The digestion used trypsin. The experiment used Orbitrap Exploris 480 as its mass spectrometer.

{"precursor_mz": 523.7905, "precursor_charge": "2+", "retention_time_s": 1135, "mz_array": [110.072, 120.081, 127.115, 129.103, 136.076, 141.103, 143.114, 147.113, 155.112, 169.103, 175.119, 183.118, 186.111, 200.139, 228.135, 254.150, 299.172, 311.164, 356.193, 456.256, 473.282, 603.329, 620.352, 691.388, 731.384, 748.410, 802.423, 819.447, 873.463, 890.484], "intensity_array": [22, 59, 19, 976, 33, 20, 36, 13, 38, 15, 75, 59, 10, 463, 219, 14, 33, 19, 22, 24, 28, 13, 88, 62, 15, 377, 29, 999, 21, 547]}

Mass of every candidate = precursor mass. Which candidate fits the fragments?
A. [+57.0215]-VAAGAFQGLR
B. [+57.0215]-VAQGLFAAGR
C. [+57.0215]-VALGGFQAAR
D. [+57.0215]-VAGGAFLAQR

The peptide is [+57.0215]-VAAGAFQGLR (A).

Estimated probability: 85%
Matched peaks: {"120.08": "imm(F)", "129.10": "a1", "175.12": "y1", "200.14": "a2", "228.14": "b2", "299.17": "b3", "356.19": "b4", "456.26": "y4-NH3", "473.28": "y4", "603.33": "y5-NH3", "620.35": "y5", "691.39": "y6", "731.38": "y7-NH3", "748.41": "y7", "802.42": "y8-NH3", "819.45": "y8", "873.46": "y9-NH3", "890.48": "y9"}